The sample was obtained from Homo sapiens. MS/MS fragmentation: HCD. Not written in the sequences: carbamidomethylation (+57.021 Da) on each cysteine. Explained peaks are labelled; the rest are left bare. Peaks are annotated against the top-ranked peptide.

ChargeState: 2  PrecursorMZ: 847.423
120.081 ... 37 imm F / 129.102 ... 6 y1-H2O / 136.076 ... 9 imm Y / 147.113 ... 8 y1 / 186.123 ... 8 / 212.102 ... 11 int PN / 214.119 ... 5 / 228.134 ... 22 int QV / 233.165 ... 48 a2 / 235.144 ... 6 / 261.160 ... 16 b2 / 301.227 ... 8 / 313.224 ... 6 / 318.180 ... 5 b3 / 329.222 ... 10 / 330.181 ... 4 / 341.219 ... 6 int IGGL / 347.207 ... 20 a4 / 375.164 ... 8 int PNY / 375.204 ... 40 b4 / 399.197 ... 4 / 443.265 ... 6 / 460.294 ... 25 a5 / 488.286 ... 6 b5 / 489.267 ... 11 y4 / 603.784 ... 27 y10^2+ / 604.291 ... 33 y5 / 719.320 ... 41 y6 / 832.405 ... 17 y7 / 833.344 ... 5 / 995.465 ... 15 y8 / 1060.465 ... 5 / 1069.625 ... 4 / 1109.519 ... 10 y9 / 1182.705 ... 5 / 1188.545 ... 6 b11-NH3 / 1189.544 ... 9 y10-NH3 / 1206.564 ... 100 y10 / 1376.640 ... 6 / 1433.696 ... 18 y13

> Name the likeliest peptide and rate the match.
FIGGLPNYLN[Deamidated]DDQVK (0.99)

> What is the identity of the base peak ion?
You are looking at y10 at m/z 1206.564, which corresponds to the last 10 residues (PNYLNDDQVK), charge 1+.

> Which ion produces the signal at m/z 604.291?
m/z 604.291, ion y5, the last 5 residues (DDQVK), charge 1+.

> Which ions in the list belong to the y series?
y1, y4, y5, y6, y7, y8, y9, y10 and y13.

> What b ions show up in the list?
b2, b3, b4 and b5.